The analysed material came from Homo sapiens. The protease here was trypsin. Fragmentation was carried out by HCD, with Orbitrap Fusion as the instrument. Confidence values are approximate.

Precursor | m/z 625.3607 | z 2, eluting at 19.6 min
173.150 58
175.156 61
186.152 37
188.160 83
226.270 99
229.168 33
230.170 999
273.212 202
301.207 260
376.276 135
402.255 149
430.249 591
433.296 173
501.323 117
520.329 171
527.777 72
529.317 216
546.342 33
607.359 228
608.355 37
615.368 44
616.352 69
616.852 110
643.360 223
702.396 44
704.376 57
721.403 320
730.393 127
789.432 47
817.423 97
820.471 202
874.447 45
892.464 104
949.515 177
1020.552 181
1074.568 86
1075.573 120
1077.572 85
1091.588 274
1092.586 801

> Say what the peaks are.
230.170 tag ion | 273.212 a1 | 301.207 b1 | 376.276 y1 | 402.255 a2 | 430.249 b2 | 433.296 y2 | 501.323 a3 | 520.329 y3 | 529.317 b3 | 607.359 y4 | 615.368 a4 | 616.352 p-H2O++ | 616.852 p-NH3++ | 643.360 b4 | 702.396 a5 | 704.376 y5-NH3 | 721.403 y5 | 730.393 b5 | 789.432 a6 | 817.423 b6 | 820.471 y6 | 874.447 b7 | 949.515 y7

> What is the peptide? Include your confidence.
[TMT6plex]-AEVNSSGK[TMT6plex]
ID confidence: near certain

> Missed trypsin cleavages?
The peptide contains none.